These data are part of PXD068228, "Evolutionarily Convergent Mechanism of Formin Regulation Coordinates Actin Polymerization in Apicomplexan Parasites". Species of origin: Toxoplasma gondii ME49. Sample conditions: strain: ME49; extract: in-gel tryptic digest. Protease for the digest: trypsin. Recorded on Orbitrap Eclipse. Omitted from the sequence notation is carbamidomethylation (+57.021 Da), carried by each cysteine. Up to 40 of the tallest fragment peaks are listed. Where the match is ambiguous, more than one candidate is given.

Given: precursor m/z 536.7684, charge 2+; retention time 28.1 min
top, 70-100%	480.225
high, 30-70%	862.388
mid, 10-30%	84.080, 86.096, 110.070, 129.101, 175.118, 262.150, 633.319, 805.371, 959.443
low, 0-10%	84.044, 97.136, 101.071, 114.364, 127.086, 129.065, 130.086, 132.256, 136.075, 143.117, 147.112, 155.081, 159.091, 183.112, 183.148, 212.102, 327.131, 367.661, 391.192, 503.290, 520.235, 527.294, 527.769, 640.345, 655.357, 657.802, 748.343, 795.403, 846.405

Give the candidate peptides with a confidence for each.
IPGGDLEESR
Certainty: confident, 99%

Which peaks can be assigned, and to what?
84.044 imm(E-H2O)
86.096 imm(L/I)
127.086 int PG-CO
155.081 int PG
175.118 y1
183.148 a2
212.102 int PGG
262.150 y2
327.131 int PGGD
391.192 y3
480.225 y9^2
520.235 y4
633.319 y5
748.343 y6
805.371 y7
862.388 y8
959.443 y9

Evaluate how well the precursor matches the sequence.
Calc. m/z 536.7671, error +2.4 ppm.

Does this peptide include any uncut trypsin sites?
No.

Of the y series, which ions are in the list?
y1, y2, y3, y4, y5, y6, y7, y8 and y9.